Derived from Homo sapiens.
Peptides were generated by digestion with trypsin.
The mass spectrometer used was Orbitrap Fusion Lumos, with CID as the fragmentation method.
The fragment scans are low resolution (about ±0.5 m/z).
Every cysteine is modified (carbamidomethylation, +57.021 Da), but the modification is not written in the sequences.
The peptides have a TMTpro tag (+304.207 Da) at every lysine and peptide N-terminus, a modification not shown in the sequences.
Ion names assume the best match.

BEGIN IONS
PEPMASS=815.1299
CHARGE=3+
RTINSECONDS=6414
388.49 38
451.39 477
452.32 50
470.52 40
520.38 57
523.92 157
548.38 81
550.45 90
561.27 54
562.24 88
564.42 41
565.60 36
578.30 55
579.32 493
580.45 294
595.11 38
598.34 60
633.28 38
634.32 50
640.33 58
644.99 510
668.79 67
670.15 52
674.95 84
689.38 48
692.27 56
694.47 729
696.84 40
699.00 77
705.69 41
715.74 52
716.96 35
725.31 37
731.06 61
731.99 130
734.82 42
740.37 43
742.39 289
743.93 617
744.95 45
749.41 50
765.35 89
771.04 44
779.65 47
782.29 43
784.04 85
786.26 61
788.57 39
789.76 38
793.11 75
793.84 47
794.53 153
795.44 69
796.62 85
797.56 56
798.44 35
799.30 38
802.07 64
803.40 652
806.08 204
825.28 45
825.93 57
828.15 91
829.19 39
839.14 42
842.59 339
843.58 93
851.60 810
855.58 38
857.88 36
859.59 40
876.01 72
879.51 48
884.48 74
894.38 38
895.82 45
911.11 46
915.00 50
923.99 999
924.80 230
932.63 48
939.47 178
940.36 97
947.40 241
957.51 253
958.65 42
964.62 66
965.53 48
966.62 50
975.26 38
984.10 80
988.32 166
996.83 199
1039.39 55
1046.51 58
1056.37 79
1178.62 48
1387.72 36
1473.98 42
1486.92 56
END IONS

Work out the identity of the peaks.
451.39 (y(1)) | 579.32 (y(2)) | 742.39 (y(3)) | 957.51 (y(5)) | 634.32 (b(3)) | 765.35 (b(4)) | 1046.51 (b(7)) | 523.92 (b(7)++) | 644.99 (b(9)++) | 1387.72 (b(10)) | 694.47 (b(10)++) | 1486.92 (b(11)) | 743.93 (b(11)++) | 851.60 (b(13)++) | 996.83 (b(15)++) | 562.24 (y(2)-NH3) | 939.47 (y(5)-H2O) | 842.59 (b(13)-H2O++) | 923.99 (b(14)-H2O++) | 452.32 (y(1) isotope) | 940.36 (y(5)-H2O isotope) | 958.65 (y(5) isotope)

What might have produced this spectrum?
TEVMPLALEVVNTYQK
Probability correct: 99%

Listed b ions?
b3, b4, b7, b9, b10, b11, b13 and b15.

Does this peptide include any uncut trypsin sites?
Zero missed sites.

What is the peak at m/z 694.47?
That's b(10)++ at m/z 694.47, in other words the first 10 residues (TEVMPLALEV), charge 2+.